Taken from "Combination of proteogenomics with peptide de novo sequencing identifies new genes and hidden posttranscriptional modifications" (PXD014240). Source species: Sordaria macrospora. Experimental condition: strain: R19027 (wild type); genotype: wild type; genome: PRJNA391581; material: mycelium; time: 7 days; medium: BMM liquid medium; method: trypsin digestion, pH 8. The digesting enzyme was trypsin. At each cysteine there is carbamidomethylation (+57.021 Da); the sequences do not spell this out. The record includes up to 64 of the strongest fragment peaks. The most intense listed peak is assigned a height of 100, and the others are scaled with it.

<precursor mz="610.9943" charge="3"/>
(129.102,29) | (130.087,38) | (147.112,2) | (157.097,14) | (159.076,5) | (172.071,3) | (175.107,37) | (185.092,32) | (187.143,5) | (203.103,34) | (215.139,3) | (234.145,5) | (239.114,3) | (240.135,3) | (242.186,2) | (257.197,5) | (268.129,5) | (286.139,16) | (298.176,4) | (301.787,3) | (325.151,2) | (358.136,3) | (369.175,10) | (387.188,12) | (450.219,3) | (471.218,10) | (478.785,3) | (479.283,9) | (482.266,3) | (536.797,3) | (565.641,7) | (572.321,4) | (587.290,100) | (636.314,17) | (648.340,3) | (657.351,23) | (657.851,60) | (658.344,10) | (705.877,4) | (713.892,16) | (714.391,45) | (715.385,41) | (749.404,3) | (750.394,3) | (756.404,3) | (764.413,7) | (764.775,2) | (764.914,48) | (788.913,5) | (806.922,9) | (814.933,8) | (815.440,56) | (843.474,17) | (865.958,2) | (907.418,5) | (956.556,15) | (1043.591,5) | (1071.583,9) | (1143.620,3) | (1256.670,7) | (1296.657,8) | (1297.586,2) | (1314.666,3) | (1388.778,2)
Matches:
* TTTTLGNADLKKPNGGSR [very strong, 99%]
Monoisotopic mass: 1829.9595 Da; Mass error: +0.8 ppm; Explained intensity: 48%; Backbone bonds with an ion: 10 of 17; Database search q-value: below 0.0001; Precursor neutral mass: 1829.961 Da
Assigned peaks:
(129.102,29) (?) | (130.087,38) (?) | (147.112,2) (?) | (157.097,14) (?) | (159.076,5) (?) | (172.071,3) (int GN) | (175.107,37) (a2) | (185.092,32) (b2-H2O) | (187.143,5) (int TL-CO) | (203.103,34) (b2) | (215.139,3) (int TL) | (234.145,5) (?) | (239.114,3) (?) | (240.135,3) (?) | (242.186,2) (int LK) | (257.197,5) (int KK) | (268.129,5) (?) | (286.139,16) (b3-H2O) | (298.176,4) (?) | (301.787,3) (?) | (325.151,2) (?) | (358.136,3) (int GNAD) | (369.175,10) (?) | (387.188,12) (b4-H2O) | (450.219,3) (?) | (471.218,10) (?) | (478.785,3) (y9^2) | (479.283,9) (?) | (482.266,3) (?) | (536.797,3) (?) | (565.641,7) (?) | (572.321,4) (?) | (587.290,100) (y6) | (636.314,17) (?) | (648.340,3) (y13-H2O^2) | (657.351,23) (y13^2) | (657.851,60) (?) | (658.344,10) (?) | (705.877,4) (?) | (713.892,16) (y14^2) | (714.391,45) (?) | (715.385,41) (y7) | (749.404,3) (?) | (750.394,3) (?) | (756.404,3) (?) | (764.413,7) (y15^2) | (764.775,2) (?) | (764.914,48) (?) | (788.913,5) (?) | (806.922,9) (?) | (814.933,8) (y16^2) | (815.440,56) (?) | (843.474,17) (y8) | (865.958,2) (?) | (907.418,5) (?) | (956.556,15) (y9) | (1043.591,5) (?) | (1071.583,9) (y10) | (1143.620,3) (?) | (1256.670,7) (y12) | (1296.657,8) (y13-NH3) | (1297.586,2) (?) | (1314.666,3) (?) | (1388.778,2) (?)